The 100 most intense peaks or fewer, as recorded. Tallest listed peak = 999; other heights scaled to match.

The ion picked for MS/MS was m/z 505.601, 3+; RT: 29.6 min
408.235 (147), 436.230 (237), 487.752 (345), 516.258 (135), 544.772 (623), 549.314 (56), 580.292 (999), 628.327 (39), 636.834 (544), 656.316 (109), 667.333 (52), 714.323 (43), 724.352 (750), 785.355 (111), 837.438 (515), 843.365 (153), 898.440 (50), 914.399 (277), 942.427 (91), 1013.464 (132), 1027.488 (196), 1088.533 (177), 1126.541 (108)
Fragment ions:
667.333 y5
724.352 y6 +G
837.438 y7 +L
487.752 y8(2+) +H
516.258 y9(2+) +G
1088.533 y10 +G
544.772 y10(2+)
580.292 y11(2+) +A
636.834 y12(2+) +L
628.327 y12-NH3(2+)
Leading candidate: EILAGGHLGYEEVK
ID confidence: 99%
PTMs: none; Elemental formula: C68H107N17O22; Cleavages seen: 8 of 13; Precursor neutral mass: 1513.781 Da; Order not shown by the fragments: E1-I2, Y10-K14

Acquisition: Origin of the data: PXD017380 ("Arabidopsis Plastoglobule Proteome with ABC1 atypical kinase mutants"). The biological source of the sample is Arabidopsis thaliana. Experimental condition: strain: Col-0; time: 2.5 weeks growth; medium: soil, 16 hour photoperiod. The protease here was trypsin. MS used: Q Exactive.